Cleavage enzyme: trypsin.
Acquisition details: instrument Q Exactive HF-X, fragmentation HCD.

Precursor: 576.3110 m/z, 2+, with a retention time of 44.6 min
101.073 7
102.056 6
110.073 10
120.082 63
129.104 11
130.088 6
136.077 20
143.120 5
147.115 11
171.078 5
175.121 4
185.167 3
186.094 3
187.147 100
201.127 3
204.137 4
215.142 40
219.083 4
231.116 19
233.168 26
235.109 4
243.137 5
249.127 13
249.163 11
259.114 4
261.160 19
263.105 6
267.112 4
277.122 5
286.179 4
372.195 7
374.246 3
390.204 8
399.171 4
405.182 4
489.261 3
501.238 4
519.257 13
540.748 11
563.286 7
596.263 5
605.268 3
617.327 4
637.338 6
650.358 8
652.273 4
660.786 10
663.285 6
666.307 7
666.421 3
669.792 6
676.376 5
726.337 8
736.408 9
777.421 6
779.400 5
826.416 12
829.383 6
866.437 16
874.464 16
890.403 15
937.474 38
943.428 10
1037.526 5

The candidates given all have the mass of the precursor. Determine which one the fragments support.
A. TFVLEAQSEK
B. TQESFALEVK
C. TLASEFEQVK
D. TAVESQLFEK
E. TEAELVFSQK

Candidate C.

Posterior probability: 99%
Assigned peaks: 101.073 (imm. Q) | 102.056 (imm. E) | 120.082 (imm. F) | 129.104 (y(1)-H2O) | 130.088 (y(1)-NH3) | 147.115 (y(1)) | 187.147 (a(2)) | 215.142 (b(2)) | 249.127 (int(EF-CO)) | 277.122 (int(EF)) | 286.179 (b(3)) | 374.246 (y(3)) | 390.204 (y(6)^2) | 405.182 (int(FEQ)) | 650.358 (y(5)) | 779.400 (y(6)) | 866.437 (y(7)) | 937.474 (y(8))